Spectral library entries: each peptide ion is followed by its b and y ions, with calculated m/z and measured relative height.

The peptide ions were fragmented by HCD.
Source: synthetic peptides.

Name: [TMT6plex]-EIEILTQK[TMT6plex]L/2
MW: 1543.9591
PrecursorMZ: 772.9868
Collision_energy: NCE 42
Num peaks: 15
359.213 859 b1
472.297 330 b2
489.360 240 y2
601.339 999 b3
617.418 150 y3
707.440 40 b8²⁺
714.424 480 b4
718.466 300 y4
827.508 260 b5
831.550 200 y5
928.555 90 b6
944.634 80 y6
1056.614 40 b7
1073.677 100 y7
1186.761 50 y8

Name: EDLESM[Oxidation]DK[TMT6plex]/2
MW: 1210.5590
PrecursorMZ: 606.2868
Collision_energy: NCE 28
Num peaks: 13
245.077 989 b2
358.161 370 b3
363.189 200 y4²⁺
376.276 769 y1
427.710 10 y5²⁺
484.252 30 y6²⁺
487.203 80 b4
491.303 999 y2
541.766 10 y7²⁺
638.338 400 y3
725.370 909 y4
854.413 230 y5
967.497 20 y6

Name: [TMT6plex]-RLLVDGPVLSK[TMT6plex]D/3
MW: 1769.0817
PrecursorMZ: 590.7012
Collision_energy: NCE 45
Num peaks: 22
193.639 160 b1²⁺
250.181 90 b2²⁺
306.723 130 b3²⁺
356.258 60 b4²⁺
386.271 190 b1
413.771 999 b5²⁺
442.282 410 b6²⁺
490.808 410 b7²⁺
491.303 430 y2
499.355 60 b2
540.342 80 b8²⁺
578.335 689 y3
596.884 20 b9²⁺
612.439 80 b3
691.419 480 y4
711.508 50 b4
790.487 100 y5
826.535 350 b5
883.556 260 b6
887.540 30 y6
944.561 80 y7
1079.677 30 b8

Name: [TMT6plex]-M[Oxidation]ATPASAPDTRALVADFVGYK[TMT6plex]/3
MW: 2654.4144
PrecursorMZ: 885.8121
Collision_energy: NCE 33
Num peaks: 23
376.276 140 y1
377.206 90 b1
448.243 50 b2
539.339 40 y2
549.290 150 b3
596.361 140 y3
672.843 20 b11²⁺
695.429 50 y4
717.380 10 b5
784.954 999 y12²⁺
804.412 30 b6
814.437 10 b14²⁺
842.497 360 y5
875.449 190 b7
890.993 30 y14²⁺
907.469 80 b16²⁺
957.524 40 y6
1028.561 50 y7
1030.538 20 b18²⁺
1054.073 120 y18²⁺
1087.529 140 b9
1127.630 20 y8
1140.115 50 y20²⁺

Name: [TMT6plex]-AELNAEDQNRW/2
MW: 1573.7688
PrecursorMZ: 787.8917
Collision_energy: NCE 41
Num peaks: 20
205.097 50 y1
301.207 500 b1
361.198 110 y2
430.250 999 b2
475.241 70 y3
543.334 440 b3
603.300 839 y4
657.377 859 b4
685.847 30 b10²⁺
718.327 180 y5
728.414 400 b5
847.369 40 y6
857.457 210 b6
918.406 90 y7
972.484 440 b7
1032.449 80 y8
1100.542 40 b8
1145.533 160 y9
1214.585 110 b9
1274.576 50 y10

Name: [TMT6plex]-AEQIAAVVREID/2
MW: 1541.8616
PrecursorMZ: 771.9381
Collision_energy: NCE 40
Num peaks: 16
301.207 709 b1
430.250 649 b2
532.273 140 y4
558.308 839 b3
584.356 480 b9²⁺
648.877 639 b10²⁺
671.393 470 b4
705.419 350 b11²⁺
742.430 699 b5
801.446 190 y7
813.467 999 b6
872.484 350 y8
912.535 440 b7
985.568 190 y9
1113.626 200 y10
1242.669 100 y11

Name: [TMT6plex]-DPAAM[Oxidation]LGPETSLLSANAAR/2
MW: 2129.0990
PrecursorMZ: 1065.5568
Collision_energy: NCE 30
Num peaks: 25
175.119 90 y1
246.156 20 y2
345.197 999 b1
431.236 30 y4
442.250 30 b2
502.273 30 y5
513.287 120 b3
584.324 210 b4
589.305 70 y6
702.389 40 y7
731.360 110 b5
815.473 20 y8
844.444 90 b6
893.462 110 y18²⁺
901.465 60 b7
902.505 60 y9
998.518 100 b8
1003.553 80 y10
1127.560 20 b9
1229.648 110 y12
1286.670 180 y13
1399.754 70 y14
1546.789 20 y15
1617.827 10 y16
1785.916 60 y18

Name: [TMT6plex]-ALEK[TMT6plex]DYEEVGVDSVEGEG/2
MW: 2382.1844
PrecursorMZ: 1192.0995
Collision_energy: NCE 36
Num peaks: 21
262.103 20 y3
301.207 151 b1
391.146 30 y4
414.291 111 b2
543.334 111 b3
768.422 474 b9²⁺
796.932 797 b10²⁺
846.466 212 b11²⁺
900.592 61 b4
903.980 999 b12²⁺
947.496 293 b13²⁺
997.030 50 b14²⁺
1015.619 192 b5
1061.551 91 b15²⁺
1090.062 30 b16²⁺
1154.583 30 b17²⁺
1178.682 50 b6
1307.725 91 b7
1436.767 141 b8
1535.836 50 b9
1592.857 50 b10

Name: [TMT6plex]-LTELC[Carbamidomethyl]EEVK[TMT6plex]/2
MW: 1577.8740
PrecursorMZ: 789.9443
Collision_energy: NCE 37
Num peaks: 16
343.254 759 b1
376.276 959 y1
444.302 350 b2
475.344 559 y2
573.345 999 b3
604.387 370 y3
686.429 450 b4
733.429 270 y4
846.459 320 b5
893.460 470 y5
975.502 430 b6
1006.544 330 y6
1104.544 649 b7
1135.587 190 y7
1203.613 260 b8
1236.634 410 y8

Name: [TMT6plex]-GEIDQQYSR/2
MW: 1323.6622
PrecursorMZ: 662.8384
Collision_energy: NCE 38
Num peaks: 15
175.119 310 y1
262.151 80 y2
287.192 80 b1
416.234 360 b2
425.214 50 y3
529.318 240 b3
553.273 40 y4
644.345 999 b4
681.331 919 y5
772.404 300 b5
796.358 80 y6
900.462 320 b6
909.442 130 y7
1038.485 30 y8
1063.526 70 b7

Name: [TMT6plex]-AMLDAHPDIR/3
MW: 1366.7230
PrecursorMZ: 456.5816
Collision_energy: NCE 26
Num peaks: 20
175.119 70 y1
250.645 70 y4²⁺
288.203 999 y2
301.207 30 b1
319.174 110 y5²⁺
354.693 290 y6²⁺
403.230 30 y3
432.248 70 b2
434.731 200 b6²⁺
483.257 30 b7²⁺
500.283 929 y4
540.771 390 b8²⁺
545.332 50 b3
597.313 10 b9²⁺
637.342 40 y5
660.359 749 b4
708.379 20 y6
731.396 649 b5
823.406 10 y7
868.455 20 b6

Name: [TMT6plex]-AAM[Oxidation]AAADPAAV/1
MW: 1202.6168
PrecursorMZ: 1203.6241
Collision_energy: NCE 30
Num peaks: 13
301.207 152 b1
357.213 85 y4
372.244 186 b2
472.240 17 y5
519.280 152 b3
590.317 169 b4
661.354 254 b5
732.391 203 b6
832.387 34 y9
847.418 999 b7
944.471 17 b8
1015.508 85 b9
1086.545 68 b10